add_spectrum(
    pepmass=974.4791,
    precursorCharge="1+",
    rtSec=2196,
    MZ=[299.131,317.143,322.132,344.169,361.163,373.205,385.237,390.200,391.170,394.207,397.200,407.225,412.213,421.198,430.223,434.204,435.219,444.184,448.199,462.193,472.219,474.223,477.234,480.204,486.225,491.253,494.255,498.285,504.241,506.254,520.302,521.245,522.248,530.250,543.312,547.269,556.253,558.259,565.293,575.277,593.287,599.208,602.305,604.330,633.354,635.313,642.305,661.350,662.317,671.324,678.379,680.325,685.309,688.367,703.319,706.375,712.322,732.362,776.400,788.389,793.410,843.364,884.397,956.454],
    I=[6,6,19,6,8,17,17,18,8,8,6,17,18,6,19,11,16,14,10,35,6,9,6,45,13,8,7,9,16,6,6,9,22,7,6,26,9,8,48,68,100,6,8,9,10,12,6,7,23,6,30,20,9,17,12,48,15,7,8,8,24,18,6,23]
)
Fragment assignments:
703.319 → y6
373.205 → b4
430.223 → b5 +G
593.287 → b6 +Y
706.375 → b7 +L
793.410 → b8 +S
685.309 → y6-H2O
412.213 → b5-H2O
575.277 → b6-H2O
688.367 → b7-H2O
565.293 → a6
678.379 → a7
956.454 → precursor-H2O
322.132 → int TGY
421.198 → int GYLS
435.219 → int ITGY
Interpretation: SAITGYLSY
Assignment confidence: 99%
PTMs: none
Molecular formula: C45H67N9O15
Calculated monoisotopic mass: 973.4757 Da
Precursor mass error: -3.9 ppm
Matched intensity: 46%
Bond coverage: 6 of 8
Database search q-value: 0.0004
Source protein: Torsin-1B (TOR1B, O14657)
Position in protein: 38-46
Taxon: Homo sapiens
Observed mass: 973.472 Da
Residues the ladder does not order: S1-I3

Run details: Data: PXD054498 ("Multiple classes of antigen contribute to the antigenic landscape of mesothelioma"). Species sampled: Homo sapiens. Sample details: material: pleural effusion cells; clinical group: epithelioid malignant pleural mesothelioma; extract: HLA class I peptides (W6/32 immunoprecipitation). These are peptides measured without any protease digest. Analysis was carried out on Bruker Daltonics timsTOF series.